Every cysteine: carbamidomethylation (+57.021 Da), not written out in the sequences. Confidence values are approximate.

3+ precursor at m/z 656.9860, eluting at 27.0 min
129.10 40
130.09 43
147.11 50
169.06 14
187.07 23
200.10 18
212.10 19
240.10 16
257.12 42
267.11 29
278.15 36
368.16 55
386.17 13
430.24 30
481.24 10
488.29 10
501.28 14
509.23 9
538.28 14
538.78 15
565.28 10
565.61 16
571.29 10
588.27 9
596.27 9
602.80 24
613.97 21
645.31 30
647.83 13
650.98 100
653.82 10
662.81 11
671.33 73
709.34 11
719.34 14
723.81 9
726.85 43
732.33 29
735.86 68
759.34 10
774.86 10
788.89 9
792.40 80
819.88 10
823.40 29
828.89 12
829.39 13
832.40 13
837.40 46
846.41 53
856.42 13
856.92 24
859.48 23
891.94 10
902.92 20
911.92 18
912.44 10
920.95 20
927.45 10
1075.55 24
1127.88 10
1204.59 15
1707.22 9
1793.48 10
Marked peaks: y1 = 147.11, y2 = 278.15, y4 = 488.29, y8 = 859.48, y8++ = 430.24, y10 = 1075.55, y10++ = 538.28, y11 = 1204.59, y11++ = 602.80, y12++ = 671.33, y13++ = 735.86, y14++ = 792.40, y15++ = 856.42, y15+++ = 571.29, y16++ = 891.94, y17+++ = 613.97, b2 = 187.07, b4 = 386.17, b16++ = 846.41, b17++ = 911.92, y1-H2O = 129.10, y1-NH3 = 130.09, y13-H2O++ = 726.85, b2-H2O = 169.06, b3-H2O = 240.10, b4-H2O = 368.16, b5-H2O = 481.24, b14-H2O++ = 732.33, b16-H2O++ = 837.40, b17-H2O++ = 902.92, parent-H2O+++ = 650.98, internal AQ = 200.10, internal GAQ = 257.12, internal EH = 267.11, internal LEHE = 509.23, y10++ isotope = 538.78, y15++ isotope = 856.92
ID: EGAQLEHESEGGRTPLMK - near certain
Mods: none
Chemical formula: C81H133N25O30S
Mass error: -0.5 ppm
Bond coverage: 12 of 17
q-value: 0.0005
Observed mass: 1967.936 Da

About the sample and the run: enzyme=trypsin. Instrument used: Orbitrap Fusion.